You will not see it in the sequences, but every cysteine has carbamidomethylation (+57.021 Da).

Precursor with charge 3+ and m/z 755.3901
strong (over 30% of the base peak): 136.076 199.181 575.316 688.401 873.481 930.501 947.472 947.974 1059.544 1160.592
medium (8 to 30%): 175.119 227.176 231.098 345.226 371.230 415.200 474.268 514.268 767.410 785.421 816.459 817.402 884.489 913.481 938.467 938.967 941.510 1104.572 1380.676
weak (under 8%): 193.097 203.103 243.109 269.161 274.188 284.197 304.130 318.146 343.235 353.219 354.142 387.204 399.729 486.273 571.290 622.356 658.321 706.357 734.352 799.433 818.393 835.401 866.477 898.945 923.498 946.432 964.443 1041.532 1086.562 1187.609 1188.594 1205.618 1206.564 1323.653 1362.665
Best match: LIGSPPGYVGYTEGGQLTEAVR, high, 99%
Modifications: none | Error: +0.0 ppm | Bond coverage: 19 of 21 | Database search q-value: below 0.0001 | Neutral mass: 2263.148 Da
Annotation: 175.12 [y1], 274.19 [y2], 345.23 [y3], 474.27 [y4], 575.32 [y5], 688.40 [y6], 816.46 [y7], 873.48 [y8], 930.50 [y9], 1059.54 [y10], 1160.59 [y11], 1323.65 [y12], 1380.68 [y13], 898.95 [y17++], 947.47 [y18++], 227.18 [b2], 284.20 [b3], 371.23 [b4], 622.36 [b7], 785.42 [b8], 884.49 [b9], 941.51 [b10], 1104.57 [b11], 1205.62 [b12], 799.43 [y7-NH3], 399.73 [y7-H2O++], 913.48 [y9-NH3], 1041.53 [y10-H2O], 1362.67 [y13-H2O], 938.47 [y18-H2O++], 938.97 [y18-NH3++], 353.22 [b4-H2O], 767.41 [b8-H2O], 866.48 [b9-H2O], 923.50 [b10-H2O], 1086.56 [b11-H2O], 1187.61 [b12-H2O], 199.18 [a2], 343.24 [a4], 203.10 [internal TE-CO], 231.10 [internal TE], 243.11 [internal GGQ], 318.15 [internal PGY], 415.20 [internal PPGY], 514.27 [internal PPGYV], 571.29 [internal PPGYVG], 136.08 [immonium Y], 947.97 [y18++ M+1]

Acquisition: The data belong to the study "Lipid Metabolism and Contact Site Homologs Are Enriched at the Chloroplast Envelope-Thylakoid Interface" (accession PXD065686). The specimen is from Lathyrus oleraceus. The sample: material: chloroplast membrane fraction; extract: sucrose gradient membrane fraction, in-gel tryptic digest. Protease: trypsin. Which instrument? Orbitrap Eclipse.